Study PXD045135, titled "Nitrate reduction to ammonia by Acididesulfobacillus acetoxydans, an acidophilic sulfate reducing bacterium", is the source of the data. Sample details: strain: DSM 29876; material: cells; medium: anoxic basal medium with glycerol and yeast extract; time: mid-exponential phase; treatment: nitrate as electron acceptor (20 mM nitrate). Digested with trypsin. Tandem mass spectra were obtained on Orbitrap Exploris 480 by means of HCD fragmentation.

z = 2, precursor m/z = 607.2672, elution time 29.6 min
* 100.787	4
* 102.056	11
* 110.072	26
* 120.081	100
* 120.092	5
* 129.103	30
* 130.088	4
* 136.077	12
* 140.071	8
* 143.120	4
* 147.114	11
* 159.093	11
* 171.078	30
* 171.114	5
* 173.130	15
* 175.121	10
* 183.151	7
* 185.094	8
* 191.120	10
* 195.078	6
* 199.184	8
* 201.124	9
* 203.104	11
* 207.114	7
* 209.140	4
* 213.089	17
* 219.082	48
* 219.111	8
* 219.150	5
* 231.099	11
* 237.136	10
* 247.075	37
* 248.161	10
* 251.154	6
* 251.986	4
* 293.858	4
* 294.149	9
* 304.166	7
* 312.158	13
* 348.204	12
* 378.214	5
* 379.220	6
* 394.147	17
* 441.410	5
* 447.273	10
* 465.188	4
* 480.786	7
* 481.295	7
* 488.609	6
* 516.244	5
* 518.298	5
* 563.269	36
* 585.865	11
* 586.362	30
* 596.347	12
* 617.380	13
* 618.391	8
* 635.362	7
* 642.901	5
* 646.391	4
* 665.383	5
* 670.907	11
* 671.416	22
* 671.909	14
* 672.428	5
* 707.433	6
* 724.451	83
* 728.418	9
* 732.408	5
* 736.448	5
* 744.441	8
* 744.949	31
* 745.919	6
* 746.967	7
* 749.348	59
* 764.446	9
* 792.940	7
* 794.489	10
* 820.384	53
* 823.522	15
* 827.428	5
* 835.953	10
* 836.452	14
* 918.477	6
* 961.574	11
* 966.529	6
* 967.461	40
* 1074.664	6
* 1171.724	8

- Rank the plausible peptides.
  1) DMFAWGEETK - 99%

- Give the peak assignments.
  147.114  y1 +K
248.161  y2 +T
563.269  y5 +GEE
749.348  y6 +W
820.384  y7 +A
967.461  y8 +F
247.075  b2 +DM
394.147  b3 +F
465.188  b4 +A
129.103  y1-H2O
130.088  y1-NH3
219.082  a2
102.056  imm E
120.081  imm F
159.093  imm W

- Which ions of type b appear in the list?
  b2, b3 and b4.

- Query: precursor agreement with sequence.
  Against the calculated m/z of 607.2633, the error is +6.4 ppm.

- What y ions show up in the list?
  y1, y2, y5, y6, y7 and y8.

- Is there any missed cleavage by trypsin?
  No missed cleavages.